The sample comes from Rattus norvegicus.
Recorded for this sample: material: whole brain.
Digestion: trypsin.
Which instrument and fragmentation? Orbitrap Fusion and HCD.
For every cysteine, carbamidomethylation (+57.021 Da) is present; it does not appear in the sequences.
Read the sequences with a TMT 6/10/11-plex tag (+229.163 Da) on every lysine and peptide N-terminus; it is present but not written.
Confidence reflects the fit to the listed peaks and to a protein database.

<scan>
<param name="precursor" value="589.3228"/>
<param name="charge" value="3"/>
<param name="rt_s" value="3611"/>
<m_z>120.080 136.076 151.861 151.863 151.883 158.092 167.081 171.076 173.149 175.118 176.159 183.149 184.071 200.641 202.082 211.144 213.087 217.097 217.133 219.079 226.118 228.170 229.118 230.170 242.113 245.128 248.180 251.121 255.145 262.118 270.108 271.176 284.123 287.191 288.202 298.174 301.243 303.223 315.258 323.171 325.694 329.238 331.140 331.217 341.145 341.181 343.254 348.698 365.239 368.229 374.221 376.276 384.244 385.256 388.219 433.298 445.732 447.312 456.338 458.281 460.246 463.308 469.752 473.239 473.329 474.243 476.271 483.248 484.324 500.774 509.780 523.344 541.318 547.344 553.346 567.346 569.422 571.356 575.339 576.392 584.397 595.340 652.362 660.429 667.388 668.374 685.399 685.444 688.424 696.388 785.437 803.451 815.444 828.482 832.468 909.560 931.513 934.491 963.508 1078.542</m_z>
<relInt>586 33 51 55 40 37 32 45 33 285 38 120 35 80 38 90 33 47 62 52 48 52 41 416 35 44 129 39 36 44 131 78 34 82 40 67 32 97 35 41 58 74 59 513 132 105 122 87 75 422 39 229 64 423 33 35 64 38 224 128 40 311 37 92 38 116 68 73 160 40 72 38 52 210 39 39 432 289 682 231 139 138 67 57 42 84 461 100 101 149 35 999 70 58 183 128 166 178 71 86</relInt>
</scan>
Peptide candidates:
- TPFIDMFNSVPLR: 99%
Modifications: only the fixed ones
Error: +1.7 ppm
Bond coverage: 11 of 12
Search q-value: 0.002
From protein: Non-lysosomal glucosylceramidase (Gba2, Q5M868)
Position in protein: 126-138
Protein's organism: Rattus norvegicus
Precursor neutral mass: 1764.947 Da
Order not shown by the fragments: P2-F3
Fragment ions: 120.080 (imm(F)), 158.092 (y1-NH3), 175.118 (y1), 183.149 (internal PL-CO), 184.071 (internal NS-H2O), 202.082 (internal NS), 211.144 (internal PL), 217.133 (internal PF-CO), 229.118 (internal ID), 230.170 (tag ion), 245.128 (internal PF), 262.118 (internal FN), 271.176 (y2-NH3), 288.202 (y2), 303.223 (a1), 331.217 (b1), 368.229 (y3-NH3), 385.256 (y3), 473.239 (internal PFID), 484.324 (y4), 547.344 (a3), 553.346 (y5-H2O), 571.356 (y5), 575.339 (b3), 660.429 (a4), 667.388 (y6-H2O), 668.374 (y6-NH3), 685.399 (y6), 688.424 (b4), 785.437 (b5-H2O), 803.451 (b5), 815.444 (y7-NH3), 832.468 (y7), 934.491 (b6), 963.508 (y8), 1078.542 (y9)